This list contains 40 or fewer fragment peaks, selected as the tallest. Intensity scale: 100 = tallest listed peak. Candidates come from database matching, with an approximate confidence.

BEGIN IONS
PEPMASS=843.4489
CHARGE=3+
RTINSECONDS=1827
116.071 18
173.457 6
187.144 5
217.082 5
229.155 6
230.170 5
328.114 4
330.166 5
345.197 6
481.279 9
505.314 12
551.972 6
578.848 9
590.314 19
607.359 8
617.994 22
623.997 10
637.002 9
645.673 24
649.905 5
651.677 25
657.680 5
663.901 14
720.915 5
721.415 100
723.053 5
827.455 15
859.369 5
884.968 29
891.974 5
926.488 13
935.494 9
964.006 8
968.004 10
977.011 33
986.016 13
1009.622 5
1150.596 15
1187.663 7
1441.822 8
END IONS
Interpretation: [TMT6plex]-DGK[TMT6plex]LHFGIDPDDTTITDLP, secure
Elemental formula: C107[13C]8H180N24[15N]2O37; Theoretical neutral mass: 2527.3212 Da; Taxon: Homo sapiens; Neutral mass: 2527.325 Da
Identified fragments: 116.071 [y1+] | 217.082 [int(DT)] | 229.155 [y2+] | 230.170 [whole tag] | 328.114 [int(DPD)] | 330.166 [int(ITD)] | 345.197 [b1+] | 505.314 [b5++] | 578.848 [b6++] | 607.359 [b7++] | 663.901 [b8++] | 721.415 [b9++] | 827.455 [b11++] | 884.968 [b12++] | 926.488 [b13-H2O++] | 935.494 [b13++] | 977.011 [b14-H2O++] | 986.016 [b14++] | 1009.622 [b5+] | 1150.596 [b17++] | 1441.822 [b9+]

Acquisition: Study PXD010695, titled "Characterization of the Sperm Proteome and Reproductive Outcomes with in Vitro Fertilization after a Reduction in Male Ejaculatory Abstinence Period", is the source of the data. Species: Homo sapiens. Sample conditions: material: sperm from semen; clinical group: normal. Digestion protease: trypsin. Run on Orbitrap Fusion, fragmented with HCD.